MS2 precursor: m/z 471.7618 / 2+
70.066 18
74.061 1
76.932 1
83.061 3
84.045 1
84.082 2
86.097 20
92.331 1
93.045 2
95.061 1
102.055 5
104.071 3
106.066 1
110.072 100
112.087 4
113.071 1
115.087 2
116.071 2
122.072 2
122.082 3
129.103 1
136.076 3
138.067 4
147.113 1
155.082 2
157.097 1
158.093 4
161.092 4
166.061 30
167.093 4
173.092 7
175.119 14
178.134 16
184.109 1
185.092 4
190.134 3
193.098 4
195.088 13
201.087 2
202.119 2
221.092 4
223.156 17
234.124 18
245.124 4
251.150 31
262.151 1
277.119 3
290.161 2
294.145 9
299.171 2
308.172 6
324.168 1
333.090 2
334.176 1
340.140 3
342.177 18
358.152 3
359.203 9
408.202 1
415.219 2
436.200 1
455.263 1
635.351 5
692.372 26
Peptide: LHGYLPSR 0.99
Modifications: none
Chemical formula: C43H67N13O11
Calculated monoisotopic mass: 941.5083 Da
Error: +0.8 ppm
Bond coverage: 6 of 7
Observed mass: 941.509 Da
Fragment ions: 70.066 Imm-P, 86.097 Imm-L/I, 110.072 Imm-H, 112.087 Imm-R-17, 136.076 Imm-Y, 157.097 internal PS-28, 158.093 y1-17, 167.093 internal HG-28, 175.119 y1, 185.092 internal PS, 193.098 internal GY-28, 195.088 internal HG, 221.092 internal GY, 223.156 a2, 245.124 y2-17, 251.150 b2, 262.151 y2, 290.161 b3-18, 308.172 b3, 334.176 internal GYL, 342.177 y3-17, 358.152 internal HGY, 359.203 y3, 415.219 y7^2+, 455.263 y4-17, 635.351 y5, 692.372 y6

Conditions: Protease used: trypsin. Fragmentation: HCD.